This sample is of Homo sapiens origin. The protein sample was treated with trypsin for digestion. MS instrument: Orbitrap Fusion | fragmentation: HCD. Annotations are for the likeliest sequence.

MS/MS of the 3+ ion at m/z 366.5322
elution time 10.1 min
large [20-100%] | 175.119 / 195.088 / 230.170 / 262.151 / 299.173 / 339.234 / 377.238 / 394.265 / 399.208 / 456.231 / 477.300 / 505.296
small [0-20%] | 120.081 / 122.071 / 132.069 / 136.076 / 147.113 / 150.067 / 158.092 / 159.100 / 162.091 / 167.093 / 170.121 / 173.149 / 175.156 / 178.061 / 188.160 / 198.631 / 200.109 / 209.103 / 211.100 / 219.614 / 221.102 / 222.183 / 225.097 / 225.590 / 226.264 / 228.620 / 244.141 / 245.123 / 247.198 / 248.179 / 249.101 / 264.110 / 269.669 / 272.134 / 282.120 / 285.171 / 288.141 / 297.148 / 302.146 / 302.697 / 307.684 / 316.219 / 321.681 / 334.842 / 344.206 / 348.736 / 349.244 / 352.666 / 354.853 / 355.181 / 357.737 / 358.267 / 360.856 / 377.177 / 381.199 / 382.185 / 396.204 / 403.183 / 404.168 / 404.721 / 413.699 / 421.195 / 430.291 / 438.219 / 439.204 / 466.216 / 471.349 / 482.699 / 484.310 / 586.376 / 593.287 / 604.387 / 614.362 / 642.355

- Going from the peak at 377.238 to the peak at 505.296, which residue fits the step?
  The spacing comes out at 128.058. That corresponds to glutamine (Q), residue mass 128.059.

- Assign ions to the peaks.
  y1 +R 175.119
y2 +S 262.151
y3 +H 399.208
y3++ 200.109
y4 +G 456.231
y4++ 228.620
y5 +H 593.287
y5++ 297.148
b1 +(+229.16)-F 377.238
b2 +Q 505.296
b3 +H 642.355
b3++ 321.681
y1-NH3 158.092
y2-H2O 244.141
y2-NH3 245.123
y3-H2O 381.199
y3-NH3 382.185
y4-H2O 438.219
y4-NH3 439.204
y4-H2O++ 219.614
y5-H2O++ 288.141
y6-NH3++ 352.666
a1 349.244
a2 477.300
a3 614.362
parent-NH3+++ 360.856
internal-HG-CO 167.093
internal-HG 195.088
internal-HS 225.097
internal-GHS-H2O 264.110
internal-GHS 282.120
immonium F 120.081
whole tag 230.170

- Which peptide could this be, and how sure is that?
  (+229.16)-FQHGHSR [almost certain]